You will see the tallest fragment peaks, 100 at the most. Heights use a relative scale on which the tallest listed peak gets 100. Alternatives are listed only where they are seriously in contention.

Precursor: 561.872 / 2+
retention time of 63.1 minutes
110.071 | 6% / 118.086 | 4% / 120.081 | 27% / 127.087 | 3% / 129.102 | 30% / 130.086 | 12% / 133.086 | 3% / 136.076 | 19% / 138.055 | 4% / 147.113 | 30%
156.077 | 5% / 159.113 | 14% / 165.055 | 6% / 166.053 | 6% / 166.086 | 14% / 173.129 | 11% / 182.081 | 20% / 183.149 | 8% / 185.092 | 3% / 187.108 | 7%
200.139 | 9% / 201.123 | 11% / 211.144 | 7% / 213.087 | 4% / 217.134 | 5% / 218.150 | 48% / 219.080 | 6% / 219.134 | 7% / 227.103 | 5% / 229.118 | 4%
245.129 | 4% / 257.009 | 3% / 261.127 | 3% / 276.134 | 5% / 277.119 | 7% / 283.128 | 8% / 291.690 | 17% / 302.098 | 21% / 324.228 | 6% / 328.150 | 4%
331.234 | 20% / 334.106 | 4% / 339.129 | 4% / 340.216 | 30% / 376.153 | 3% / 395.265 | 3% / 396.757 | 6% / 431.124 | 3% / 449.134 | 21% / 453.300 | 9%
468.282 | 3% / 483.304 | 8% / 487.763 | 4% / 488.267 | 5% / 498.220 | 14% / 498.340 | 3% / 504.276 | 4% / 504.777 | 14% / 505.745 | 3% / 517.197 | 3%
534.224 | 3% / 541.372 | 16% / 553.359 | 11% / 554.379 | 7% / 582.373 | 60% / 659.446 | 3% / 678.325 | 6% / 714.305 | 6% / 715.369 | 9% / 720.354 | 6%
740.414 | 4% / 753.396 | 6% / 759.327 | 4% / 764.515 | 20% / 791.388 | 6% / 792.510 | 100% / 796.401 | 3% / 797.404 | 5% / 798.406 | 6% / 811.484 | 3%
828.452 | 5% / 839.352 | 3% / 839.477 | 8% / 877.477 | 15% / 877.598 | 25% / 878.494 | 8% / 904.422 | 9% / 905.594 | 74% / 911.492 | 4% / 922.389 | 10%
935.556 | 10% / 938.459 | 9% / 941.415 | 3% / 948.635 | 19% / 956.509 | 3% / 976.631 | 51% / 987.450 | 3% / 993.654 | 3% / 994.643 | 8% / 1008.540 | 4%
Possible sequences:
#1 RVNIVPILAK 0.99
Elemental formula: C52H95N15O12 | Monoisotopic mass: 1121.7285 Da | Matched intensity: 56% | Bond coverage: 6 of 9 | Organism: Homo sapiens | Measured neutral mass: 1121.729 Da | Stretches of unproven order: R1-I4
Matched peaks:
| m/z | ion |
|---|---|
| 129.102 | y1-H2O |
| 130.086 | y1-NH3 |
| 147.113 | y1 |
| 183.149 | internal-PI-CO |
| 200.139 | y2-H2O |
| 201.123 | y2-NH3 |
| 211.144 | internal-PI |
| 218.150 | y2 |
| 291.690 | b5++ |
| 324.228 | internal-PIL |
| 331.234 | y3 |
| 340.216 | b6++ |
| 395.265 | internal-PILA |
| 396.757 | b7++ |
| 453.300 | b8++ |
| 483.304 | b4 |
| 541.372 | y5 |
| 553.359 | precursor-NH3++ |
| 554.379 | a5 |
| 582.373 | b5 |
| 764.515 | a7 |
| 792.510 | b7 |
| 877.598 | a8 |
| 905.594 | b8 |
| 948.635 | a9 |
| 976.631 | b9 |

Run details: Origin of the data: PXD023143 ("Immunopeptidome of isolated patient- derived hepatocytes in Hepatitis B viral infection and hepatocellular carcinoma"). The sample derives from Homo sapiens. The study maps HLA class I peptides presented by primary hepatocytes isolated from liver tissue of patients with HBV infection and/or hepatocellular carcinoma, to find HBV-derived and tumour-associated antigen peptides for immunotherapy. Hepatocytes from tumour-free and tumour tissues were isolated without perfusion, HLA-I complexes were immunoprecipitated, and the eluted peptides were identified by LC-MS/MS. The workflow contained no protease digestion step. How were the spectra acquired? On Orbitrap Fusion Lumos, using HCD.